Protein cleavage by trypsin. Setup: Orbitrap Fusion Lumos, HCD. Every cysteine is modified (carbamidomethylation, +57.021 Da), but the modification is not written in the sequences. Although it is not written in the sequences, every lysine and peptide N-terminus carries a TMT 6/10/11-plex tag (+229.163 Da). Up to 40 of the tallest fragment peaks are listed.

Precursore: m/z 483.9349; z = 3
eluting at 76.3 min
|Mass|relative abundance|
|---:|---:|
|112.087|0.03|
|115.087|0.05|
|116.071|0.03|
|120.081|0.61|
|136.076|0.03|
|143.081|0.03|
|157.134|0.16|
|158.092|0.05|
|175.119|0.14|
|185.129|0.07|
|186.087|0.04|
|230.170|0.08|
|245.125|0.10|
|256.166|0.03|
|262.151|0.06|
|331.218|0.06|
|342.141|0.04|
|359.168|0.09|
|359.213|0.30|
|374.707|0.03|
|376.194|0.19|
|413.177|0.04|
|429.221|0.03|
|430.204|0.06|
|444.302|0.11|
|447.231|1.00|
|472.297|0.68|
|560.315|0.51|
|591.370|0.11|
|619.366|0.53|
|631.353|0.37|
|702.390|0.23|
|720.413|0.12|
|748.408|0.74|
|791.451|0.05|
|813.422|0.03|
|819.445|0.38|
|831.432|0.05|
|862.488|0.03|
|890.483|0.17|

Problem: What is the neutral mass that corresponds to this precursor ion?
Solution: It comes to 1448.783 Da, via (m/z − 1.00728) × 3.

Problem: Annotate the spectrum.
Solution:
175.119,y(1)
262.151,y(2)
376.194,y(3)
447.231,y(4)
560.315,y(5)
631.353,y(6)
702.390,y(7)
831.432,y(8)
359.213,b(1)
472.297,b(2)
619.366,b(3)
748.408,b(4)
819.445,b(5)
890.483,b(6)
158.092,y(1)-NH3
245.125,y(2)-NH3
359.168,y(3)-NH3
429.221,y(4)-H2O
430.204,y(4)-NH3
813.422,y(8)-H2O
331.218,a(1)
444.302,a(2)
591.370,a(3)
720.413,a(4)
791.451,a(5)
862.488,a(6)
115.087,int. AA-CO
143.081,int. AA
157.134,int. AI-CO
185.129,int. AI
186.087,int. AN
256.166,int. AAI
112.087,Imm-R-NH3
120.081,Imm-F
230.170,intact tag

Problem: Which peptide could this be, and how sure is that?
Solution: ELFEAAIANSR, 99%

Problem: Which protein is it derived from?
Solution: ATP-binding region, ATPase-like (SEM0037, Q79N42), residues 505 to 515.